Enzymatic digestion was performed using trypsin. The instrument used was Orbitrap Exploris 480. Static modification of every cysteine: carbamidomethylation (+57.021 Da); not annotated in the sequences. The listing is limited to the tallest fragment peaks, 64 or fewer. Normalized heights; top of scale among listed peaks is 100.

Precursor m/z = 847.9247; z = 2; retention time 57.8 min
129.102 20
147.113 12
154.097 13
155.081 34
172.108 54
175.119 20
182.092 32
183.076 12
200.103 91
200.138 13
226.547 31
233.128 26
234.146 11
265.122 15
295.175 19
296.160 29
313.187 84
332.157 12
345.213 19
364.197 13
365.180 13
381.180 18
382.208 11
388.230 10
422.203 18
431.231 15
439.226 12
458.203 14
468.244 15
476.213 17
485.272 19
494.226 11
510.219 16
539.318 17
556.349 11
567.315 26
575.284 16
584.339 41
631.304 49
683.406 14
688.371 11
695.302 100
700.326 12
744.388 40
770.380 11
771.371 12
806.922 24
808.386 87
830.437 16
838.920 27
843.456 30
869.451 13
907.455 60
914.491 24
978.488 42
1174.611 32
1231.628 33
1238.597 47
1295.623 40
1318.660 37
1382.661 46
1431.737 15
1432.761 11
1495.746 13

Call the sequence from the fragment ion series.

The precursor is at m/z 847.9247, its charge is 2+, and its neutral mass is 1693.835 Da.

y series from the C-terminal end, starting value H2O + H+ (19.018):
y1 147.113: +128.095 = K
y2 234.146: +87.033 = S
y3 381.180: +147.034 = M(+15.99)
y4 510.219: +129.039 = E
y6 695.302: +185.083 = a gap that could be A + N, or G + Q
y7 808.386: +113.084 = L/I
y8 907.455: +99.069 = V
y9 978.488: +71.033 = A
y11 1238.597: +260.109 = a gap that could be L/I + M(+15.99), or P + Y
y12 1295.623: +57.026 = G
y13 1382.661: +87.038 = S
y14 1495.746: +113.085 = L/I
The last y ion falls 199.10 short of MH+, which corresponds to a gap that could be A + Q

b ions read from the N-terminal end; the starting point is a proton (1.007):
b2 200.103: +199.096 = a gap that could be A + Q
b3 313.187: +113.084 = L/I

Putting the steps together: <gap 199.096>LSG<gap 260.109>AVL<gap 185.083>EM[+15.9949]SK. This is not a full sequence. L = Leu or Ile.

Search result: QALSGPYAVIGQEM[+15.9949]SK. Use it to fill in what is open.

QA weighs 199.096, for the gap of 199.096.
PY weighs 260.116, for the gap of 260.109.
GQ weighs 185.080, for the gap of 185.083.
Total: 1693.835 Da calculated, 1693.835 Da from the precursor.

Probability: 0.99
Ions assigned:
y1	147.113
y2	234.146
y3	381.180
y4	510.219
y6	695.302
y7	808.386
y8	907.455
y9	978.488
y11	1238.597
y12	1295.623
y13	1382.661
y14	1495.746
b2	200.103
b3	313.187
y1-H2O	129.102
y6-CH4SO	631.304
y7-CH4SO	744.388
y8-CH4SO	843.456
y9-CH4SO	914.491
y11-CH4SO	1174.611
y12-CH4SO	1231.628
y13-CH4SO	1318.660
y14-CH4SO	1431.737
b2-H2O	182.092
b2-NH3	183.076
b3-H2O	295.175
b3-NH3	296.160
b4-H2O	382.208
b5-H2O	439.226
b7-NH3	700.326
b8-H2O	770.380
b8-NH3	771.371
b9-H2O	869.451
a2	172.108
precursor-H2O++	838.920
int GP	155.081
int PYAV	431.231